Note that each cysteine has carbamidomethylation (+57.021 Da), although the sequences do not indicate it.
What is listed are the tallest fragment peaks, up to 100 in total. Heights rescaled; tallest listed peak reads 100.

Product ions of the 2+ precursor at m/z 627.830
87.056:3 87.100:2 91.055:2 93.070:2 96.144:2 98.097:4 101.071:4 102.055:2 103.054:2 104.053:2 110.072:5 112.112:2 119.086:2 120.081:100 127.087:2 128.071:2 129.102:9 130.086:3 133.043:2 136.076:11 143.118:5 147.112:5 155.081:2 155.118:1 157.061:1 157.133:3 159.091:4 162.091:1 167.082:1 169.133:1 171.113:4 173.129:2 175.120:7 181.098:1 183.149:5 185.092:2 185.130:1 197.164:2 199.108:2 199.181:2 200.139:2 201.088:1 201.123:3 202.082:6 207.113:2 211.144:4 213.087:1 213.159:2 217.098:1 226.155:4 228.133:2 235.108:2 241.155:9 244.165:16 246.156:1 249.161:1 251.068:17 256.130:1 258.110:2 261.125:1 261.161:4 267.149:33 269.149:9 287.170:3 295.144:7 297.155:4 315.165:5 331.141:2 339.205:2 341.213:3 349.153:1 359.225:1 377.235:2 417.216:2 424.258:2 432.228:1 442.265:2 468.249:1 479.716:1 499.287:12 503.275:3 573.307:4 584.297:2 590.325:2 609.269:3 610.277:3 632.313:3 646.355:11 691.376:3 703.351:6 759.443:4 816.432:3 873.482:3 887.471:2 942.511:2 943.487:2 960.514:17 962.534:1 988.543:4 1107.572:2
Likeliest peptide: FFSNLFGPTPK
Certainty: 99%
Mods: none | Theoretical neutral mass: 1253.6445 Da | Bond coverage: 8 of 10 | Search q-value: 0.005 | Measured neutral mass: 1253.645 Da | Order not fixed by the main ion series: P8-T9
Annotated peaks:
* 87.06 = Imm-N
* 120.08 = Imm-F
* 127.09 = internal GP-28
* 129.10 = y1-18
* 130.09 = y1-17
* 147.11 = y1
* 155.08 = internal GP
* 171.11 = internal PT-28
* 181.10 = internal PT-18
* 199.11 = internal PT
* 200.14 = internal NL-28
* 202.08 = internal SN
* 207.11 = internal FS-28
* 217.10 = internal FS-18
* 226.16 = y2-18
* 228.13 = internal NL
* 235.11 = internal FS
* 244.17 = y2
* 256.13 = internal GPT
* 261.16 = internal LF
* 267.15 = a2
* 295.14 = b2
* 315.17 = y6-17^2
* 331.14 = internal FSN-18
* 349.15 = internal FSN
* 424.26 = y4-18
* 442.27 = y4
* 499.29 = y5
* 646.36 = y6
* 759.44 = y7
* 873.48 = y8
* 942.51 = y9-18
* 943.49 = y9-17
* 960.51 = y9

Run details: Proteins of the sea anemone Heteractis magnifica tentacle and column were profiled by integrating transcriptome and shotgun proteomics to catalogue venom and functional protein families. This deposit holds tissue proteome runs; the tissues were compared descriptively. Sample conditions: organism: Heteractis magnifica; material: tentacle tissue. Digestion of the proteins employed trypsin. How were the spectra acquired? On Q Exactive, using HCD.